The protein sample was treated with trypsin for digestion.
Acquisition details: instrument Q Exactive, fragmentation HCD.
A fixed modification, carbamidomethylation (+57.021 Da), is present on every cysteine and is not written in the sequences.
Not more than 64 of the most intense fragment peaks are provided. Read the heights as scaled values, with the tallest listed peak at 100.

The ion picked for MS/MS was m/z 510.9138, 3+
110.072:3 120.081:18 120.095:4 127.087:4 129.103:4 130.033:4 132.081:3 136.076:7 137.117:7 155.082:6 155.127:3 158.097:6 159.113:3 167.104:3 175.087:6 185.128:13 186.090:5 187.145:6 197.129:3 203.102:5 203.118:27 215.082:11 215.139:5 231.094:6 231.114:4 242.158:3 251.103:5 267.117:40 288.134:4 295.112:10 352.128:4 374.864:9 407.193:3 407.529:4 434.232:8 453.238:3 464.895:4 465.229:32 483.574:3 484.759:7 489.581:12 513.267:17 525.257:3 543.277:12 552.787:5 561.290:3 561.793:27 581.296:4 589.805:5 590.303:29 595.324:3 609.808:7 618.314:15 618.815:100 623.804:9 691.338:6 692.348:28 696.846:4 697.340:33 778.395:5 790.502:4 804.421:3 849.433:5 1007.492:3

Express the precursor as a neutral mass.
(m/z − 1.00728) × 3 = 1529.720 Da.

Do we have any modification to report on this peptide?
Yes: oxidation on M1, a heavy SILAC label on R10 and a heavy SILAC label on R15.

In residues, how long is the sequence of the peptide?
15 residues long.

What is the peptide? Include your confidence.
{"M(ox)FGGPGTASR(+10)PSSSR(+10)": "confident"}

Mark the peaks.
Imm-F 120.081, int. GP-CO 127.087, int. GP 155.082, y1 185.128, b2-CH4SO 231.114, a2 267.117, b3-CH4SO 288.134, b2 295.112, y8^2 434.232, y9^2 484.759, precursor-CH4SO^3 489.581, y10^2 513.267, y5 543.277, y11-H2O^2 552.787, y11^2 561.793, y12-H2O^2 581.296, y12^2 590.303, y13-H2O^2 609.808, y13^2 618.815, y14^2 692.348

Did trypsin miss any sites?
It has none.

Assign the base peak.
m/z 618.815 is due to y13^2, that is, the last 13 residues (GGPGTASRPSSSR), charge 2+.

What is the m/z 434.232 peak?
The ion observed at m/z 434.232 is y8^2. It represents the last 8 residues (ASRPSSSR), charge 2+.

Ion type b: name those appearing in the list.
b2.